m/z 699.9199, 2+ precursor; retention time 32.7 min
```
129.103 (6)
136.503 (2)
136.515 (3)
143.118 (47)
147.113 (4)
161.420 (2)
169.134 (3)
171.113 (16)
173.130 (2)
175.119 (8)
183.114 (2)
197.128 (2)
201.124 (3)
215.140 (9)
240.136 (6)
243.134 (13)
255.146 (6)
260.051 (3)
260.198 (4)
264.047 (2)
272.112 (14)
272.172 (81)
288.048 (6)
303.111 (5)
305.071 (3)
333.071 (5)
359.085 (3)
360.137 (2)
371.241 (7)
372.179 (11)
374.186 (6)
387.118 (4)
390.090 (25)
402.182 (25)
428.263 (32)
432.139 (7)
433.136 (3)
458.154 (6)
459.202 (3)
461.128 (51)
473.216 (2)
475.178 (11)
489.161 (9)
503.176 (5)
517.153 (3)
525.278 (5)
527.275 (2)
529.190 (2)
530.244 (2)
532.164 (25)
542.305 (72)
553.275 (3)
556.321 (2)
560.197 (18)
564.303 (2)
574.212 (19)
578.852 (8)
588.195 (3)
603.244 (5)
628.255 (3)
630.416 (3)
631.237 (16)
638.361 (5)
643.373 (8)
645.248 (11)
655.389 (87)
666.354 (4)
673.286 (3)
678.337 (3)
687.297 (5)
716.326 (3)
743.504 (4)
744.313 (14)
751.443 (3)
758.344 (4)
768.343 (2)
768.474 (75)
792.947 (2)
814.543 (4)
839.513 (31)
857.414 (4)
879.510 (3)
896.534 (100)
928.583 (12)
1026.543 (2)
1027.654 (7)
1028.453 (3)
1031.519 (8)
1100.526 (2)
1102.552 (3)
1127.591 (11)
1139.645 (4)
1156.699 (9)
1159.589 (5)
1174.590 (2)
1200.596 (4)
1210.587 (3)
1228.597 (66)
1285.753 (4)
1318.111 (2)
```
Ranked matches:
* IEEVNALKELLK [90%]
Modified residues: none | Chemical formula: C63H111N15O20 | Explained intensity: 9% | Bond coverage: 10 of 11 | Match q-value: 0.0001 | Protein's organism: Methanococcus maripaludis | Order taken from the database: K8-E9
What each peak is:
y1 147.113
y2 260.198
y5 630.416
y6 743.504
y7 814.543
y8 928.583
y9 1027.654
y10 1156.699
y10^2 578.852
y11 1285.753
y11^2 643.373
b2 243.134
b3 372.179
b9 1026.543
b10 1139.645
y1-H2O 129.103
a2 215.140

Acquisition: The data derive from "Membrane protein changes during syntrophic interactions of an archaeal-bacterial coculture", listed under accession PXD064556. Species listed for the study: Nitratidesulfovibrio vulgaris str. Hildenborough and Methanococcus maripaludis S2. Sample details: treatment: monoculture; material: whole cells; medium: CCMA medium, anaerobic, 37 °C; time: stationary phase. enzyme=trypsin. Fragmentation by HCD; spectra measured on Orbitrap Exploris 480.